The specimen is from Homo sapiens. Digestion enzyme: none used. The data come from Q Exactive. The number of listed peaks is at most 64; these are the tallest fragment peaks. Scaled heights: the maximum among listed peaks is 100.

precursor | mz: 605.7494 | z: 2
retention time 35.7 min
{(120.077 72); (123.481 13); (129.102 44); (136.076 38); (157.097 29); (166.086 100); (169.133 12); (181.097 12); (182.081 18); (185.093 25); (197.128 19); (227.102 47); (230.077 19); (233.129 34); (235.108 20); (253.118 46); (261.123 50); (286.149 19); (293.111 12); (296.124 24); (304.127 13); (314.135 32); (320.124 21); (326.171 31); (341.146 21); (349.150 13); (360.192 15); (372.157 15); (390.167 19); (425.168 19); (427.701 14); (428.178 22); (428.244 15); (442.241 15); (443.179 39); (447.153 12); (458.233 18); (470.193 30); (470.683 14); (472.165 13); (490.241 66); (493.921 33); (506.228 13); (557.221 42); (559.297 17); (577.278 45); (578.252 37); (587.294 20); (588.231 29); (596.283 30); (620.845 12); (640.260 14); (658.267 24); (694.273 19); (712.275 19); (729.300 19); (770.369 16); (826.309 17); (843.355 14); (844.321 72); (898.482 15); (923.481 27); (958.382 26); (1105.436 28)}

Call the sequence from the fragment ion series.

The precursor is at m/z 605.7494, its charge is 2+, and its neutral mass is 1209.484 Da.

Stepping through the b ions from the N-terminus, beginning from a proton (1.007):
b2 185.093: +184.086 = tentatively P + S, order unknown
b3 314.135: +129.042 = E
b4 428.178: +114.043 = N
b5 557.221: +129.043 = E
b6 658.267: +101.046 = T
b7 729.300: +71.033 = A
b8 844.321: +115.021 = D
b9 958.382: +114.061 = N
Spacing between the final b ion and MH+ minus water: 234.10 = tentatively A + Y, or F + S, or H + P, order unknown

Result: <184.086>ENETADN<234.10>, incomplete where a mass is shown.

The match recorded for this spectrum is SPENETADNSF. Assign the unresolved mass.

The gap of 184.086 is SP, calculated 184.085.
The gap of 234.10 is SF, calculated 234.100.
Peptide mass: 1209.479 Da (calculated).

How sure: 0.99
Peaks accounted for:
y1 +F 166.086
y2 +S 253.118
b2 +SP 185.093
b3 +E 314.135
b4 +N 428.178
b5 +E 557.221
b6 +T 658.267
b7 +A 729.300
b8 +D 844.321
b9 +N 958.382
y2-H2O 235.108
y3-H2O 349.150
y10-H2O 1105.436
b3-H2O 296.124
b6-H2O 640.260
b7-NH3 712.275
b8-H2O 826.309
a2 157.097
int(PEN) 341.146